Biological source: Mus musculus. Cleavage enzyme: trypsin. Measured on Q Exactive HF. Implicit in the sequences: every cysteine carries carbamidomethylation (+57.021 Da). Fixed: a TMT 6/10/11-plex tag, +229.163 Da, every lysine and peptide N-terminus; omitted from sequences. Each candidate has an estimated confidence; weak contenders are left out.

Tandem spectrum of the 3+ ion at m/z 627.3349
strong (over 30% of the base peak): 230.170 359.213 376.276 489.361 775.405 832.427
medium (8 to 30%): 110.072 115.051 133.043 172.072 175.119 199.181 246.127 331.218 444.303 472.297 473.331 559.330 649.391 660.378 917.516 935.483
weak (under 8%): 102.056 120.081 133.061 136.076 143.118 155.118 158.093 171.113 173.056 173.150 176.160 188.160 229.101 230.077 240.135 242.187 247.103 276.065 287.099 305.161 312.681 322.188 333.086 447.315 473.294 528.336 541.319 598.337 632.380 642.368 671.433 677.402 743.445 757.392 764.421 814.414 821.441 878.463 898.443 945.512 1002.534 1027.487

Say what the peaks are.
102.056 immonium E, 115.051 internal GG, 133.043 immonium C(cam), 143.118 internal GL-CO, 171.113 internal GL, 172.072 internal GGG, 173.056 internal DG, 230.077 internal GGD, 230.170 tag ion, 276.065 internal DC, 287.099 internal GGGD, 331.218 a1, 333.086 internal GDC, 359.213 b1, 376.276 y1, 444.303 a2, 472.297 b2, 489.361 y2, 541.319 b3-H2O, 559.330 b3, 632.380 a4, 642.368 b4-H2O, 649.391 y3, 660.378 b4, 757.392 b5-H2O, 764.421 y4, 775.405 b5, 814.414 b6-H2O, 821.441 y5, 832.427 b6, 878.463 y6, 917.516 a7, 935.483 y7, 945.512 b7, 1002.534 b8

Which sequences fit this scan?
EISTDGLGGGDCLK - firm, 99%

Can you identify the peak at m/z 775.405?
The signal at m/z 775.405 is annotated b5: the first 5 residues (EISTD), charge 1+.

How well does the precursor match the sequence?
+3.5 ppm, based on a calculated m/z of 627.3327.

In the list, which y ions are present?
y1, y2, y3, y4, y5, y6 and y7.

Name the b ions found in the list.
b1, b2, b3, b4, b5, b6, b7 and b8.